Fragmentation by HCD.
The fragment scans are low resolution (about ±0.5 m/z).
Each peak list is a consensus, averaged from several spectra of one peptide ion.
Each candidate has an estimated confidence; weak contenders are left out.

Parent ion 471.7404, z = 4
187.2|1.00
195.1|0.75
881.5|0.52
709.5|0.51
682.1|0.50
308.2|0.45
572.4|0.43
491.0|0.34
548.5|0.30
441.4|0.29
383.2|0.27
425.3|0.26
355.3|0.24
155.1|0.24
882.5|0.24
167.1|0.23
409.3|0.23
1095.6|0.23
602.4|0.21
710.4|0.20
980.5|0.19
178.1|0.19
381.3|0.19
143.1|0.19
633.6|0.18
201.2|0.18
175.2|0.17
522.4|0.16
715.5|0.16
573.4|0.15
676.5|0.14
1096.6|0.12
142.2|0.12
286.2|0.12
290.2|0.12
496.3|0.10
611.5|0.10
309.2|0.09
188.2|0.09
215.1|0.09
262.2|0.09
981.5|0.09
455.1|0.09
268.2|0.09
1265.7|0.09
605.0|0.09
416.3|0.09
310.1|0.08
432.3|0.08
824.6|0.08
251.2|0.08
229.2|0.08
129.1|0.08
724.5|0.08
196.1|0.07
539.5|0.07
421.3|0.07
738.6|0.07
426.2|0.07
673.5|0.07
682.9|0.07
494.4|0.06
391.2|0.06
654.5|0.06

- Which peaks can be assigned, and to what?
  175.2 is y1 +R | 262.2 is y2 +S | 425.3 is y3 +Y | 572.4 is y4 +F | 709.5 is y5 +H | 355.3 is y5²⁺ | 824.6 is y6 +D | 881.5 is y7 +G | 441.4 is y7²⁺ | 980.5 is y8 +V | 491.0 is y8²⁺ | 1095.6 is y9 +D | 548.5 is y9²⁺ | 605.0 is y10²⁺ +I | 1265.7 is y11 +G | 633.6 is y11²⁺ | 682.1 is y12²⁺ +P | 455.1 is y12³⁺ | 738.6 is y13²⁺ +L | 215.1 is b2 +TI | 409.3 is b4 +GH | 522.4 is b5 +L | 676.5 is b7 +PG | 539.5 is y9-H2O²⁺ | 391.2 is b4-H2O | 187.2 is a2 | 381.3 is a4 | 494.4 is a5 | 426.2 is y3+i | 573.4 is y4+i | 710.4 is y5+i | 882.5 is y7+i | 981.5 is y8+i | 1096.6 is y9+i

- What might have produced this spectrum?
  - TIGHLPGIDVGDHFYSR (0.99)

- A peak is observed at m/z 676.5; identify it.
  The identity of the m/z 676.5 peak is b7: the first 7 residues (TIGHLPG), charge 1+.

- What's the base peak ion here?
  m/z 187.2 is assigned as a2, that is, the first 2 residues (TI), charge 1+, minus CO.